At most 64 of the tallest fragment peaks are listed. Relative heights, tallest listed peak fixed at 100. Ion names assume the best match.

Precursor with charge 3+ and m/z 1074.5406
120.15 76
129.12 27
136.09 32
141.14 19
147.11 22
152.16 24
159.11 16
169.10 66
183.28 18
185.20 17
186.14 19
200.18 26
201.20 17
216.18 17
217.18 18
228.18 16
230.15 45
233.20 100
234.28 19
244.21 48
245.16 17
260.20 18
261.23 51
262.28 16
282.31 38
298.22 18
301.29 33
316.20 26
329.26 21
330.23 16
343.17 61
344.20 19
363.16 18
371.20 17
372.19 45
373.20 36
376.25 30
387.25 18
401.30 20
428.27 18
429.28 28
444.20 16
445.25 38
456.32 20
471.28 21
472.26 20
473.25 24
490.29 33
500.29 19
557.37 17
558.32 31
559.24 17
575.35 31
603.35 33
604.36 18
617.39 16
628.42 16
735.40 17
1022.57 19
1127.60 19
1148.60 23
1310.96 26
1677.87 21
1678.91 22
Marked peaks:
- 147.11: y1 +K
- 260.20: y2 +L
- 575.35: y5 +SDL
- 735.40: y6 +C(+57.02)
- 1022.57: y9 +ASE
- 261.23: b2 +FI
- 376.25: b3 +D
- 490.29: b4 +N
- 603.35: b5 +L
- 129.12: y1-H2O
- 471.28: y4-NH3
- 557.37: y5-H2O
- 558.32: y5-NH3
- 473.25: b4-NH3
- 233.20: a2
- 120.15: imm. F
Sequence: FIDNLPAIFAGTFNHALLEDASEC(+57.02)SDLLK
P(correct): 90%
Modified residues: carbamidomethylation on C24
Formula: C145H221N35O46S
Calculated monoisotopic mass: 3220.5751 Da
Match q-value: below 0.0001
Organism: Escherichia coli
Precursor neutral mass: 3220.600 Da

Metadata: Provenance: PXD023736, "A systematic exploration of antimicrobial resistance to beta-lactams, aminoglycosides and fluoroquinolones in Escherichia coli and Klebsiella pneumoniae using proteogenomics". The sample under study is from Escherichia coli. The sample: material: cell pellet; medium: Mueller-Hinton II broth; time: overnight culture. Proteins were subjected to digestion with trypsin. Tandem mass spectra were obtained on Orbitrap Fusion Lumos by means of HCD fragmentation. Low-resolution MS/MS; allow 0.5 m/z on fragment masses.